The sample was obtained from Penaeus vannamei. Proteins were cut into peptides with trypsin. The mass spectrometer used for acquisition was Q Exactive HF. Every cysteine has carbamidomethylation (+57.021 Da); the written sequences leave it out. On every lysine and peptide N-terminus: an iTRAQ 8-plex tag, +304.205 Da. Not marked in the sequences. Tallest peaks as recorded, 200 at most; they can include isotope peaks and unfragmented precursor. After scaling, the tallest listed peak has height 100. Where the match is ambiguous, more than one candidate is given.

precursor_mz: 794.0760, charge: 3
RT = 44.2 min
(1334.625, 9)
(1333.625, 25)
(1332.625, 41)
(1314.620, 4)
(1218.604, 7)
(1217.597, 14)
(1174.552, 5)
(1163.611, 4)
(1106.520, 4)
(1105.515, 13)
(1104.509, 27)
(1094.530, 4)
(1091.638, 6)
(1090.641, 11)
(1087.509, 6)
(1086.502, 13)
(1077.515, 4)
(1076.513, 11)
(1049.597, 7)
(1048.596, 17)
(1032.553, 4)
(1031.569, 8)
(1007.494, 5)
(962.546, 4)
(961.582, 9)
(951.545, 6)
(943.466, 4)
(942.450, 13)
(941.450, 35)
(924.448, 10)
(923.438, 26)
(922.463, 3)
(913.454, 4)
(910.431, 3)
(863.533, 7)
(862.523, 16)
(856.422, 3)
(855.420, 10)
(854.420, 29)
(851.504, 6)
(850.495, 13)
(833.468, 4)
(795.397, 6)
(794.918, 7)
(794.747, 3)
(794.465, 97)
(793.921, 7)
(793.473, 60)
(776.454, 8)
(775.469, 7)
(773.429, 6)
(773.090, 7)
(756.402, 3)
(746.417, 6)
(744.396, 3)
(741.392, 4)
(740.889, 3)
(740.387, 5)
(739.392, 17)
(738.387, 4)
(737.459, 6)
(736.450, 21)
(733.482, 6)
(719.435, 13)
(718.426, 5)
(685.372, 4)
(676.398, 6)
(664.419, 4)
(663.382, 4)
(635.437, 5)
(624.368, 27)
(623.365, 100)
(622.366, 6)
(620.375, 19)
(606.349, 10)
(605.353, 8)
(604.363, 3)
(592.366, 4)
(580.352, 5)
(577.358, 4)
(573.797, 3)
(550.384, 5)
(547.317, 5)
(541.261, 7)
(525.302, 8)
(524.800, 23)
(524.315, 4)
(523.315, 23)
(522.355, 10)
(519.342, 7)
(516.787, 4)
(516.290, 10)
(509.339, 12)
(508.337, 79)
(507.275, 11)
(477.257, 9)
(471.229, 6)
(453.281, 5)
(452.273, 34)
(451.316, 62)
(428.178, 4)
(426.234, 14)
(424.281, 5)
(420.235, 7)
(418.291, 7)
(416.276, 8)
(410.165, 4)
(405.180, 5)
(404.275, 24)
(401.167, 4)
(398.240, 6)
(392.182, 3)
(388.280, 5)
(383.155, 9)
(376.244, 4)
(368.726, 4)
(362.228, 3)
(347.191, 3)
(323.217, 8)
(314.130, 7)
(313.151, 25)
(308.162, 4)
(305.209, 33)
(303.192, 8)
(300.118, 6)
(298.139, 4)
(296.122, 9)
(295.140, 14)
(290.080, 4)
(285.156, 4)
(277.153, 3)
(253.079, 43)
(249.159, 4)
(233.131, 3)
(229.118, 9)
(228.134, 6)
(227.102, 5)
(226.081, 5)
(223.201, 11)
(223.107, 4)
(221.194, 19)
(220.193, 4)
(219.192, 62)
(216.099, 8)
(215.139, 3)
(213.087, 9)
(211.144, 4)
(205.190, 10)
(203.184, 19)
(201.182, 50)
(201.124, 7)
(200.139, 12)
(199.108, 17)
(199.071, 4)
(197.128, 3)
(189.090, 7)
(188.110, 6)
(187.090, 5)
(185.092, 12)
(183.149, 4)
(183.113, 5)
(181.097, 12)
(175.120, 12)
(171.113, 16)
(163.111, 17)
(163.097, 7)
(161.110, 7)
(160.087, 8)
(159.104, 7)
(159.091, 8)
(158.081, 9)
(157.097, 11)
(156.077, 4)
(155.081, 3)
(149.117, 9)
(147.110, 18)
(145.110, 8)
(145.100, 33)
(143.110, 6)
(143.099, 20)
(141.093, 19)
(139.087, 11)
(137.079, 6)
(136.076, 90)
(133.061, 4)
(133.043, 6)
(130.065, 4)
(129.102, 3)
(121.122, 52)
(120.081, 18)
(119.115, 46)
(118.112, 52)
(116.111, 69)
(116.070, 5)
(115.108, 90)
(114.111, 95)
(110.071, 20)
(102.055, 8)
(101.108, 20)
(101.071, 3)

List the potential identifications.
FATDDSYLDPTNLN[+0.9840]GK
Assignment confidence: 0.99

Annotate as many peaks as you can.
y3 623.365
reporter ion 114.111
reporter ion 115.108
imm. Y 136.076
y2 508.337
reporter ion 116.111
y1 451.316
reporter ion 121.122
reporter ion 118.112
reporter ion 119.115
b9 1332.625
b6 941.450
b1 452.273
b5 854.420
y3 13C 624.368
b7 1104.509
b6-H2O 923.438
b9 13C 1333.625
int PTN 313.151
y7 2+ 524.800
b2 523.315
y4 736.450
b4 739.392
y7 1048.596
int PT 199.108
int PT-CO 171.113
int PTN-H2O 295.140
int PTNL 426.234
b8 1217.597
b7-H2O 1086.502
y5 850.495
b7 13C 1105.515
b6 13C 942.450
int DP-CO 185.092
int NL-CO 200.139
int PT-H2O 181.097
y2 13C 509.339
a7 1076.513
b5 13C 855.420
b3-H2O 606.349
y7-NH3 2+ 516.290
b6-H2O 13C 924.448
int DP 213.087
b9 13C2 1334.625
int LD 229.118
y3-H2O 605.353
int TN 216.099
y7 2+ 13C 525.302
y7-NH3 1031.569
int PTNLN[+0.9840] 541.261
y7 13C 1049.597
b8 13C 1218.604
int LD-CO 201.124
imm. Y 13C 137.079
y6 951.545
int NL 228.134
y4 13C 737.459
b7-H2O 13C 1087.509
y5 13C 851.504
b1 13C 453.281
a1 424.281
b2 13C 524.315
b9-H2O 1314.620
a7 13C 1077.515
y5-NH3 833.468
y8 1163.611
b7 13C2 1106.520
int YL-CO 249.159
a6 913.454
int DPTN 428.178
y4 2+ 368.726
b5 13C2 856.422
y8-NH3 2+ 573.797
int YL 277.153
int YLD 392.182